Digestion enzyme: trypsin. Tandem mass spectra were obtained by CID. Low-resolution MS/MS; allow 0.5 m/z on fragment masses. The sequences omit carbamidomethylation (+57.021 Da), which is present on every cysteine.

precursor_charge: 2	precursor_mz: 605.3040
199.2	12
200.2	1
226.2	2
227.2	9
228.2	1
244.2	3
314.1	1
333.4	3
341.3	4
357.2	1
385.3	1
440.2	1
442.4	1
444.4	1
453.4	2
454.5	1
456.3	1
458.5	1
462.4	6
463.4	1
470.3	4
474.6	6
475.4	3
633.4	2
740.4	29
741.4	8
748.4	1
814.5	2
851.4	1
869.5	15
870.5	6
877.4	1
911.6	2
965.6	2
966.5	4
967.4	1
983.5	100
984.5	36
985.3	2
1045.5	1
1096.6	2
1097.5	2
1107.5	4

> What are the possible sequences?
#1 LINEYDESVK, probability 0.99

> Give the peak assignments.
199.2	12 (a2)
200.2	1 (?)
226.2	2 (?)
227.2	9 (b2)
228.2	1 (?)
244.2	3 (?)
314.1	1 (?)
333.4	3 (y3)
341.3	4 (b3)
357.2	1 (?)
385.3	1 (?)
440.2	1 (?)
442.4	1 (?)
444.4	1 (?)
453.4	2 (b4-NH3)
454.5	1 (?)
456.3	1 (?)
458.5	1 (?)
462.4	6 (y4)
463.4	1 (y4 13C)
470.3	4 (b4)
474.6	6 (?)
475.4	3 (?)
633.4	2 (b5)
740.4	29 (y6)
741.4	8 (y6 13C)
748.4	1 (b6)
814.5	2 (?)
851.4	1 (?)
869.5	15 (y7)
870.5	6 (y7 13C)
877.4	1 (?)
911.6	2 (?)
965.6	2 (?)
966.5	4 (y8-NH3)
967.4	1 (y8-NH3 13C)
983.5	100 (y8)
984.5	36 (y8 13C)
985.3	2 (?)
1045.5	1 (?)
1096.6	2 (?)
1097.5	2 (?)
1107.5	4 (?)